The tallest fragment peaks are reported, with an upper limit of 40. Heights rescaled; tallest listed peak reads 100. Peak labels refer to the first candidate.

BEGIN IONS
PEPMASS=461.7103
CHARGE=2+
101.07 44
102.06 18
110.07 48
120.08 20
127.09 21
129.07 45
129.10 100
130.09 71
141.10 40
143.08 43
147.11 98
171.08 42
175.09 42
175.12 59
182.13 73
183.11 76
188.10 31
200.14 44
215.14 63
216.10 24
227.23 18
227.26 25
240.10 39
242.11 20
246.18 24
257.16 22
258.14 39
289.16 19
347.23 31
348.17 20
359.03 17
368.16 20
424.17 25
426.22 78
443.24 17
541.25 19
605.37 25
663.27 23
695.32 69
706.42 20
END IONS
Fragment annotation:
- Imm-Q, 101.07
- Imm-E, 102.06
- y1-H2O+, 129.10
- y1-NH3+, 130.09
- y1+, 147.11
- a2+, 215.14
- y2-H2O+, 257.16
- y2-NH3+, 258.14
- y3+, 424.17
- y5-NH3+, 663.27
Likeliest peptide: LEQQC(mmts)QK
ID confidence: 85%
Share of listed intensity explained: 32%
Bond coverage: 2 of 6
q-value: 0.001
Measured neutral mass: 921.406 Da
Residues whose order the peaks leave open: L1-Q4, C5-Q6

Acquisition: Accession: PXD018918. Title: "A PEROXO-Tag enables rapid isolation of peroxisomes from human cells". The origin of the sample is Homo sapiens. Conditions of this sample: strain: HEK293T; material: whole-cell lysate; extract: none (whole-cell digest); pool: Control-PEROXO and HA-PEROXO cells combined, high pH fractionated. Digestion protease: trypsin. The data come from Q Exactive HF-X.